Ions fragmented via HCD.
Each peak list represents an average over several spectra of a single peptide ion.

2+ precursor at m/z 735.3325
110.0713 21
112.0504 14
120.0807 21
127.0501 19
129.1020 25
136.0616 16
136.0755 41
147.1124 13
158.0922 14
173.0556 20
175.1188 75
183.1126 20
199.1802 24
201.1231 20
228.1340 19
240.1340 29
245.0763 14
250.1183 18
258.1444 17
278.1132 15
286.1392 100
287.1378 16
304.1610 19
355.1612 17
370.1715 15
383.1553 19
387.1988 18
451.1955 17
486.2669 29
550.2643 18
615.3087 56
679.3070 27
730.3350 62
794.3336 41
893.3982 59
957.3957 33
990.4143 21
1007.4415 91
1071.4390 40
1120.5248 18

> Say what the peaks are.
{"y1 +R": 175.1188, "y2 +E": 304.1610, "y3 +M[Oxidation]": 451.1955, "y4 +V": 550.2643, "y5 +E": 679.3070, "y6 +D": 794.3336, "y7 +Y": 957.3957, "y8 +N": 1071.4390, "b2 +GD": 173.0556, "b3 +L": 286.1392, "y1-NH3": 158.0922, "y2-NH3": 287.1378, "y3-CH4SO": 387.1988, "y4-CH4SO": 486.2669, "y5-CH4SO": 615.3087, "y6-CH4SO": 730.3350, "y7-CH4SO": 893.3982, "y8-CH4SO": 1007.4415, "y9-CH4SO": 1120.5248, "a3": 258.1444, "int(LN)": 228.1340, "int(DE)": 245.0763, "int(NY-CO)": 250.1183, "int(NY)": 278.1132, "imm. Y": 136.0755}

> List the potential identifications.
GDLLNYDEVM[Oxidation]ER
Match confidence: secure
Not ruled out: nothing close

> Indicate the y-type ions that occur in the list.
y1, y2, y3, y4, y5, y6, y7 and y8.

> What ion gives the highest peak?
The ion observed at m/z 286.1392 is b3. It represents the first 3 residues (GDL), charge 1+.

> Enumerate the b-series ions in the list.
b2 and b3.